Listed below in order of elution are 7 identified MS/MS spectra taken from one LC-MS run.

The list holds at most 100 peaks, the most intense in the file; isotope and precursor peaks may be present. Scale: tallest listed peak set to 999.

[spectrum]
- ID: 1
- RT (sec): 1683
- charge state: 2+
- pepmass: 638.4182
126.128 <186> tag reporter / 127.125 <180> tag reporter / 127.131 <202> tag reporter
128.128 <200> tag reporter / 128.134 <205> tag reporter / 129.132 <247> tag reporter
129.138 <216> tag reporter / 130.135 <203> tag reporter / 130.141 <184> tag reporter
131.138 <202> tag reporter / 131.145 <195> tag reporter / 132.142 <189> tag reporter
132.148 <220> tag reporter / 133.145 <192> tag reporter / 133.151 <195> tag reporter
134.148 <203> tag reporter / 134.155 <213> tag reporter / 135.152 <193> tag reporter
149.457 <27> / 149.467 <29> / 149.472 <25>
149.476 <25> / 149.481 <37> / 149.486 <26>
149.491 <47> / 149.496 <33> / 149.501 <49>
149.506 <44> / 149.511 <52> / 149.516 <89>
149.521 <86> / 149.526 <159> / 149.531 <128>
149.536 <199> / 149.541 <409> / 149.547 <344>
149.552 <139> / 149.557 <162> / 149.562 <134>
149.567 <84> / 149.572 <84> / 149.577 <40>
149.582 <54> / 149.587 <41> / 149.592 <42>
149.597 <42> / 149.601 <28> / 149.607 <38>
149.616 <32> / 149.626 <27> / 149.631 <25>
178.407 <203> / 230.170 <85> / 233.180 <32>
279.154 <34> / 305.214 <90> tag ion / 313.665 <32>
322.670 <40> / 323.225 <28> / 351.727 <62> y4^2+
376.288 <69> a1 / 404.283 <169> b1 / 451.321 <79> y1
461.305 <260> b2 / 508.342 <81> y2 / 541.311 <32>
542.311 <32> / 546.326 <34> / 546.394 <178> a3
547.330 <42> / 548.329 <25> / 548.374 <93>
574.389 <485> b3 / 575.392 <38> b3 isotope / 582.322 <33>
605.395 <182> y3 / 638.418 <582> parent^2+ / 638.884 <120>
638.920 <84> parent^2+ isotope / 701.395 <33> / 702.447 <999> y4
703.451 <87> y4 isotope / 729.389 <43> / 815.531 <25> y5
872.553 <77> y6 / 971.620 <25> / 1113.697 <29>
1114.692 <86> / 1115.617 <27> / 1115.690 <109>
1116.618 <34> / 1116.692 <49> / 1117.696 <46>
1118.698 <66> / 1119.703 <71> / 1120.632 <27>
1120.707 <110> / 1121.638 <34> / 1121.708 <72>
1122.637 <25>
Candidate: [TMTpro]-VGLPPGK[TMTpro] (0.99)
Molecular formula: C47[13C]14H104N10[15N]4O14; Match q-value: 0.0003; Order taken from the database: none

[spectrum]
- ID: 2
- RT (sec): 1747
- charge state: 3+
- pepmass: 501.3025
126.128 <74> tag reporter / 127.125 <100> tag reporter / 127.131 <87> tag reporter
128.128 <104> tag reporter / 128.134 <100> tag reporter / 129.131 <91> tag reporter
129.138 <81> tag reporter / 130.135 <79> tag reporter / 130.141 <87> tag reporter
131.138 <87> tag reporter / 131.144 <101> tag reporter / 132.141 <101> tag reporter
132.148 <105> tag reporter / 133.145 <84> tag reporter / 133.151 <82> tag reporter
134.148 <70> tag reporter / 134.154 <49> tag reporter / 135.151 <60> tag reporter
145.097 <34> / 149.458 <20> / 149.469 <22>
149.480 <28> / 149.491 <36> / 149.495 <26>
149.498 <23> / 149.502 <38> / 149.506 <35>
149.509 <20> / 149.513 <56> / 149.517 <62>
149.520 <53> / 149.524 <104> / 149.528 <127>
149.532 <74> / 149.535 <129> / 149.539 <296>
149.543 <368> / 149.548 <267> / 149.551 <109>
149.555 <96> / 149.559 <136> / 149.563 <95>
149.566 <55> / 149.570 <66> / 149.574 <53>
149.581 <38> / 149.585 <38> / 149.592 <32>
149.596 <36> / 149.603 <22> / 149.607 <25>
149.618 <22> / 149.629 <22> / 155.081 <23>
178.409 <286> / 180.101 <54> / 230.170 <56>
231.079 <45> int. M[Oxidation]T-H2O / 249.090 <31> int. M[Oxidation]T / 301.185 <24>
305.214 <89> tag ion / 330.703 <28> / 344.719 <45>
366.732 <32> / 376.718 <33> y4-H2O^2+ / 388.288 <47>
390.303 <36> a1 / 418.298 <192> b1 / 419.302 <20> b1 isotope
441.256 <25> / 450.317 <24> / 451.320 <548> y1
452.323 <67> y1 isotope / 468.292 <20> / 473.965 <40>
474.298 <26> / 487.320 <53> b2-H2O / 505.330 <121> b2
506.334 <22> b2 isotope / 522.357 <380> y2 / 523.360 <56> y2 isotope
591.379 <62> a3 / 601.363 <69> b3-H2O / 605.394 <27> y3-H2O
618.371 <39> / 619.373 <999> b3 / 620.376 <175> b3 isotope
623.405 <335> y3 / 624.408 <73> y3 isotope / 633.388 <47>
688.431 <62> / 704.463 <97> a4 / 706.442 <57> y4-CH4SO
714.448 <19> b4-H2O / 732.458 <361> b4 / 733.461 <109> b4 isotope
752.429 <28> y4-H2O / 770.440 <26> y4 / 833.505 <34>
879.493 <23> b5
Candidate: [TMTpro]-LSNLM[Oxidation]TAK[TMTpro] (0.99)
Molecular formula: C53[13C]14H118N12[15N]4O19S; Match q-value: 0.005; Order taken from the database: none

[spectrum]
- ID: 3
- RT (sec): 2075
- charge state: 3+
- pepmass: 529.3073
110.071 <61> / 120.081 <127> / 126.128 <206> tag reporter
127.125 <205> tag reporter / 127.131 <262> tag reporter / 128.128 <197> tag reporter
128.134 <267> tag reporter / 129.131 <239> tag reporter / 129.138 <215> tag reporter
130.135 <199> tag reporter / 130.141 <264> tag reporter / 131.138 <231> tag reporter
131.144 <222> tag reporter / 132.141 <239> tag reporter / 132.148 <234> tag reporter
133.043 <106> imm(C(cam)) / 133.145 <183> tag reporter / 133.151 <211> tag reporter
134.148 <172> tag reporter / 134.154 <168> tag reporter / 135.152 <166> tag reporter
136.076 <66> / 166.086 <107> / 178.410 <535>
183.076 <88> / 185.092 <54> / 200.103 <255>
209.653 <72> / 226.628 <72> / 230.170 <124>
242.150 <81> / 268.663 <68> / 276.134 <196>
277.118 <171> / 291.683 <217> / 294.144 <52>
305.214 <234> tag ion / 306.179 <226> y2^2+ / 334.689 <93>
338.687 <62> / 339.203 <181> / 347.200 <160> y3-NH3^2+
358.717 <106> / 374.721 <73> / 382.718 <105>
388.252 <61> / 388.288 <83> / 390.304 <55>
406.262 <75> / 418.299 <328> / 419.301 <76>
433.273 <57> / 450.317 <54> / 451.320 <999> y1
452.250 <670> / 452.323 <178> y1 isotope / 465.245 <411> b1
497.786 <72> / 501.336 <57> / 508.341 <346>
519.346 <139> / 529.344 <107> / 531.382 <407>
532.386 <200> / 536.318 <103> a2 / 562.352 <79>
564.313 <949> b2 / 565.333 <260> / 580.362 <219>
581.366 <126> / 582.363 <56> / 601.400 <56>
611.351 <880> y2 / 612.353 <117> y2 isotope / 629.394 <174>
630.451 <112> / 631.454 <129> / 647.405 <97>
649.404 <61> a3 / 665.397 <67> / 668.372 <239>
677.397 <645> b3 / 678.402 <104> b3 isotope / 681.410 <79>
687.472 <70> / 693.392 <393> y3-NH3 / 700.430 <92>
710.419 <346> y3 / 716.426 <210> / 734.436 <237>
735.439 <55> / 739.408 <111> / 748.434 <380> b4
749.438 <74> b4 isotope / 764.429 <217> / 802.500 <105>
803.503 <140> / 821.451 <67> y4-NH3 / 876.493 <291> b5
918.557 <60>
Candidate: [TMTpro]-C[Carbamidomethyl]VLAQVC[Carbamidomethyl]K[TMTpro] (0.99)
Molecular formula: C56[13C]14H122N14[15N]4O18S2; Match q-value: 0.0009; Order taken from the database: none
Further peaks fit a co-eluting peptide: [TMTpro]-TLQSLAC[Carbamidomethyl]GK[TMTpro] (3+), giving y2 = 508.341; b2 = 519.346; b3 = 647.405; y3 = 668.372; b4 = 734.436; y4 = 739.408; b6 = 918.557

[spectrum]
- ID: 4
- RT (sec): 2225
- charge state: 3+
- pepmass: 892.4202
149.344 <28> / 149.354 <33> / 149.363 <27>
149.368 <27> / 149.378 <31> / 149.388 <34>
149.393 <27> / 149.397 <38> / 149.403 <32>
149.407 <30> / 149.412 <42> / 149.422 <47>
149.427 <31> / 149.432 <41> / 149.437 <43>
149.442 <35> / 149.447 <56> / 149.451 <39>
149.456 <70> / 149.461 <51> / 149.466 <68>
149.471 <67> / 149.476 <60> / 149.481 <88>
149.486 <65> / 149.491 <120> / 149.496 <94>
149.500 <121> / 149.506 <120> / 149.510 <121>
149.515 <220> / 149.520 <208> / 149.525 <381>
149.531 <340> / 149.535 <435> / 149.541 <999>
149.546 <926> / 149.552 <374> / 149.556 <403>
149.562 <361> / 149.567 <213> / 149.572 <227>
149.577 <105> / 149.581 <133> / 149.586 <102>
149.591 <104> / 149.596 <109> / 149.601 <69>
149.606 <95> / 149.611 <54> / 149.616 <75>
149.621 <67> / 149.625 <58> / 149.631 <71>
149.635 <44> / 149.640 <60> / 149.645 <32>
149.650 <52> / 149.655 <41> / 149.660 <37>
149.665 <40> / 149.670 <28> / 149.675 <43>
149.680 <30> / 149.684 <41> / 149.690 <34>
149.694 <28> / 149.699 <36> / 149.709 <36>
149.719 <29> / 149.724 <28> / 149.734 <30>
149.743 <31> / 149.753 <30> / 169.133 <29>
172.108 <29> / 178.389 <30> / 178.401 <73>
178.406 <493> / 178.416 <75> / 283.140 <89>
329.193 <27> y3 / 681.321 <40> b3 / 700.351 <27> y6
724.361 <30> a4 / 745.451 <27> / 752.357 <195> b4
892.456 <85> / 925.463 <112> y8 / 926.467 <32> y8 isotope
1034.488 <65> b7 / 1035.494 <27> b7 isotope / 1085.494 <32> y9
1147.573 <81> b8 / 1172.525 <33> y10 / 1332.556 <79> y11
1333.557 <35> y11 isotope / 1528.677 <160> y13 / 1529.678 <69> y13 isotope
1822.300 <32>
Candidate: [TMTpro]-C[Carbamidomethyl]ESAPGQLPVC[Carbamidomethyl]SC[Carbamidomethyl]PQGWQGPR (0.90)
Molecular formula: C106[13C]7H176N32[15N]2O35S3; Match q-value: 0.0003; Order taken from the database: C1-S3, P5-Q7, P9-V10, P14-Q15, G16-Q18, G19-R21

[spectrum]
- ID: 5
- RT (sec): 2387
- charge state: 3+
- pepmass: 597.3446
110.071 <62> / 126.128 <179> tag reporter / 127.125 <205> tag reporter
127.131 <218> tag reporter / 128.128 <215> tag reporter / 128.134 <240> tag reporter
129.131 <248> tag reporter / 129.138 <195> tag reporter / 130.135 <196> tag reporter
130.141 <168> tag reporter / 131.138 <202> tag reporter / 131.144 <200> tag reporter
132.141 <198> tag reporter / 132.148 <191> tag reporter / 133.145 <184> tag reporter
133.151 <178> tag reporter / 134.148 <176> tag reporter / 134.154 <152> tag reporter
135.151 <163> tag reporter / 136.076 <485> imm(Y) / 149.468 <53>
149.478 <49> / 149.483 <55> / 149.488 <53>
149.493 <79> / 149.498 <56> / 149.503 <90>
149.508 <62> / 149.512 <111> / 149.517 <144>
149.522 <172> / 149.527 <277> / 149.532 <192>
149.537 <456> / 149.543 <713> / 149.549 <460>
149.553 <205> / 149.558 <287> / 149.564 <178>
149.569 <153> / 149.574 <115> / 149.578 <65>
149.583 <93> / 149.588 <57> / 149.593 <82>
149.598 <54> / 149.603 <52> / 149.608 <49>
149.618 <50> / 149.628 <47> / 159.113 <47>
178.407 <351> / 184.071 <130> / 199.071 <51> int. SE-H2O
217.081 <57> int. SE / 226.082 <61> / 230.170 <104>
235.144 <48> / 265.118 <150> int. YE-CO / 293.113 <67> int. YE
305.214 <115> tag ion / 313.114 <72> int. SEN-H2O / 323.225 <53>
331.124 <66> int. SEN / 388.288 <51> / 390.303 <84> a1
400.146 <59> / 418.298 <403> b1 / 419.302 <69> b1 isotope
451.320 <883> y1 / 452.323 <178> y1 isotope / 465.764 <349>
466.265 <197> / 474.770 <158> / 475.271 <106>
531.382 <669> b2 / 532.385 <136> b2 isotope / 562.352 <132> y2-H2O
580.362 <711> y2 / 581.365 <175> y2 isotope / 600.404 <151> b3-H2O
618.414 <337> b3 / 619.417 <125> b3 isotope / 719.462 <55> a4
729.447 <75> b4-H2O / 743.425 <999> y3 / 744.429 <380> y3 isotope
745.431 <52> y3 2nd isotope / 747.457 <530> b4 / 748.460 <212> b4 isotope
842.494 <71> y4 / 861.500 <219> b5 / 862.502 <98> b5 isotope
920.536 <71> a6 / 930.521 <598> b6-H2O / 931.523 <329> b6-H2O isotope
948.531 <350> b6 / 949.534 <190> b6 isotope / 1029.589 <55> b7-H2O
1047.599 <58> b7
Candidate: [TMTpro]-LISENSVYEK[TMTpro] (0.99)
Molecular formula: C68[13C]14H134N14[15N]4O25; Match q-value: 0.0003; Order taken from the database: none

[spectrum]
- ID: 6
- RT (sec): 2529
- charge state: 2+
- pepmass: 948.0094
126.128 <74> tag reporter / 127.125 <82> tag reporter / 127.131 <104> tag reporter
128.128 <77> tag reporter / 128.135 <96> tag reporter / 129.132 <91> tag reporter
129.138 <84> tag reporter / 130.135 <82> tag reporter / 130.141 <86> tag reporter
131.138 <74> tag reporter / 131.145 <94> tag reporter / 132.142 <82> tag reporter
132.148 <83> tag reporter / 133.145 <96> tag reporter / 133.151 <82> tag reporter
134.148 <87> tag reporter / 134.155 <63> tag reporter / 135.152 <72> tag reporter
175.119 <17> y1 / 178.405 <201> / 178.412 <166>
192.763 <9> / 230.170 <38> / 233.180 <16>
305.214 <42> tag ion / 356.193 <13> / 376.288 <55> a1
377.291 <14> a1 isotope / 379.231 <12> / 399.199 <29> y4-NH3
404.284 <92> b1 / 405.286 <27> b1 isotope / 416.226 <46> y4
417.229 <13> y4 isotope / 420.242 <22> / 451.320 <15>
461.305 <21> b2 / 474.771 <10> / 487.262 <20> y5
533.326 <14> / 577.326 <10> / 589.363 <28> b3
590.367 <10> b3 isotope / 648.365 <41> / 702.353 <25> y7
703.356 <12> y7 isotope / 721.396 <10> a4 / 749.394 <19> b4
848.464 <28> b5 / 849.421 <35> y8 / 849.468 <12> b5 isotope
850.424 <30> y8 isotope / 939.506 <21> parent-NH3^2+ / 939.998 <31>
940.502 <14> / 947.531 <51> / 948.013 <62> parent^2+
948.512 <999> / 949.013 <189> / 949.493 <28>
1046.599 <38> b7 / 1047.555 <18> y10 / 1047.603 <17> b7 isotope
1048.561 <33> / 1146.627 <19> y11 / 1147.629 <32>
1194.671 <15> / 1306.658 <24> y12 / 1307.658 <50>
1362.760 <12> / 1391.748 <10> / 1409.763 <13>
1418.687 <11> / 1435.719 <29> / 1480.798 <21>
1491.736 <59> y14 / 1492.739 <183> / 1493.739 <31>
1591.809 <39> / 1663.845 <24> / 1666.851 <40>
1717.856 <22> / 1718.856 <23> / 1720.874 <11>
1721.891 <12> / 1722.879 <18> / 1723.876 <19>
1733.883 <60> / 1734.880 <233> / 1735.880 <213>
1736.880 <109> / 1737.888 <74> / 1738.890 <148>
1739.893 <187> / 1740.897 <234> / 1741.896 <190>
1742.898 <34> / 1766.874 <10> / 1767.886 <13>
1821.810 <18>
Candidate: [TMTpro]-VGQC[Carbamidomethyl]VVVFSQAPSGR (0.99)
Molecular formula: C76[13C]7H136N22[15N]2O24S; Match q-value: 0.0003; Order taken from the database: S9-Q10, P12-G14

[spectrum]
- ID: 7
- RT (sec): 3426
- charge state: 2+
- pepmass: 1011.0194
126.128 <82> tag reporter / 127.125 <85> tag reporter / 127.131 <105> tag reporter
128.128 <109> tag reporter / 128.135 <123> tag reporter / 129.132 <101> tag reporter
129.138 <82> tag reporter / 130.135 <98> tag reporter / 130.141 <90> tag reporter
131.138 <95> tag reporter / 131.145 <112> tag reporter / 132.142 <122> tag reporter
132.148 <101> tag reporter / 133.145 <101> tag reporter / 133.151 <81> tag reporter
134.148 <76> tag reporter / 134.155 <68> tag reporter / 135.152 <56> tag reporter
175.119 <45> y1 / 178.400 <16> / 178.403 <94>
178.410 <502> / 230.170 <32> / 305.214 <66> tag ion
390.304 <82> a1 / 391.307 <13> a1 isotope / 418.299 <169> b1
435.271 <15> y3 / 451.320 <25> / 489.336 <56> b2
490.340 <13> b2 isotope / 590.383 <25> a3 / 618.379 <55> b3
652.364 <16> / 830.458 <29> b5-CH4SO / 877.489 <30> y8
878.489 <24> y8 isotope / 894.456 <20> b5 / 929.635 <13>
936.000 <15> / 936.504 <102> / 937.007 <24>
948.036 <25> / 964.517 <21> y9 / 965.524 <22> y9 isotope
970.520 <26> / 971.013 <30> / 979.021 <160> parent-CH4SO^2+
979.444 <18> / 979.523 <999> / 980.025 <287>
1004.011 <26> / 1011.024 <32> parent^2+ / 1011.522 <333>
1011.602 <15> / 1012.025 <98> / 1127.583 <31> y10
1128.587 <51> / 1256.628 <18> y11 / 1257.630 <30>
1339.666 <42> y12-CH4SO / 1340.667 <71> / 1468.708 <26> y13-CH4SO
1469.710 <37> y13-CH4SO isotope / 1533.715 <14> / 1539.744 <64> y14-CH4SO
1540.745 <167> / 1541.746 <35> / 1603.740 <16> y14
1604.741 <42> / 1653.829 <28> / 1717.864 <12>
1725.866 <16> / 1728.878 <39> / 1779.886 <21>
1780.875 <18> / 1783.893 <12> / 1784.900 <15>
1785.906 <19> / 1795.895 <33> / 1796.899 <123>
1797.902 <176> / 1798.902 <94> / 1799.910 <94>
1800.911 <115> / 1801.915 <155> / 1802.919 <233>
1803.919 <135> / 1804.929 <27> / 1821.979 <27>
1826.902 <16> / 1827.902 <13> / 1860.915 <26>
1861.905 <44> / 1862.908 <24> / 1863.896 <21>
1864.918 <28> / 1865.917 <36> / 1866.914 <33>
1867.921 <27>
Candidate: [TMTpro]-IAEM[Oxidation]EYSGANSIFLR (0.90)
Molecular formula: C83[13C]7H142N20[15N]2O28S; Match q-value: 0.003; Order taken from the database: G8-I12, F13-L14

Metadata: Taxonomy: Homo sapiens. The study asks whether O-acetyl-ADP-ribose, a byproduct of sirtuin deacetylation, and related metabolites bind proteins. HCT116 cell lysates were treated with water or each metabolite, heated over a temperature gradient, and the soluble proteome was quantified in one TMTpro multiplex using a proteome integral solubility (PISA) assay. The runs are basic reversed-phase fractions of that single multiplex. Sample conditions: strain: HCT116; material: cell lysate; extract: soluble fraction after 48-58 °C heat gradient; multiplexed treatments: water control, O-acetyl-ADP-ribose, ADP-ribose, nicotinamide, NAD, AMP (1 mM each). Proteolysis was carried out with trypsin. Mass spectrometer: Orbitrap Fusion Lumos. Fragmentation method: HCD.